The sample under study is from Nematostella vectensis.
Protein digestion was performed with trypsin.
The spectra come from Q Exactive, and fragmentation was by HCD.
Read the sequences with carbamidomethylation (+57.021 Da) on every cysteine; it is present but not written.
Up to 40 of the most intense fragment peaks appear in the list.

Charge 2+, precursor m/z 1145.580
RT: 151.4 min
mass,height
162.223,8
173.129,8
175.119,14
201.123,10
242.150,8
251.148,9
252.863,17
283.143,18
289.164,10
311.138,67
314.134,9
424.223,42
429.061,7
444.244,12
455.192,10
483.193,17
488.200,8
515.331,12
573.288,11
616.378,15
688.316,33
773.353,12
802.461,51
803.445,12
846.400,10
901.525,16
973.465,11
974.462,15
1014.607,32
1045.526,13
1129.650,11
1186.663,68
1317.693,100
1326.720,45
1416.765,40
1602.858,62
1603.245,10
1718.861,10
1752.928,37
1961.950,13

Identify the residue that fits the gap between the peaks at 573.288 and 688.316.
The gap equals 115.028 and corresponds to aspartate (D), which has a residue mass of 115.027.

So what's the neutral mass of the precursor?
2289.145 Da, found by subtracting 1.00728 from the m/z and multiplying the difference by 2.

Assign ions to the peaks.
y1+: 175.119
y2+: 289.164
y4+: 515.331
y5+: 616.378
y6+: 802.461
y7+: 901.525
y8+: 1014.607
y9+: 1129.650
y10+: 1186.663
y11+: 1317.693
y12+: 1416.765
y13+: 1602.858
y16+: 1961.950
y17++: 1045.526
b2+: 201.123
b4+: 444.244
b5+: 573.288
b6+: 688.316
b8+: 973.465
a2+: 173.129
KDED internal: 488.200

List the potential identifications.
SLKDEDWVMGDIVWTLINR
Posterior probability: 0.99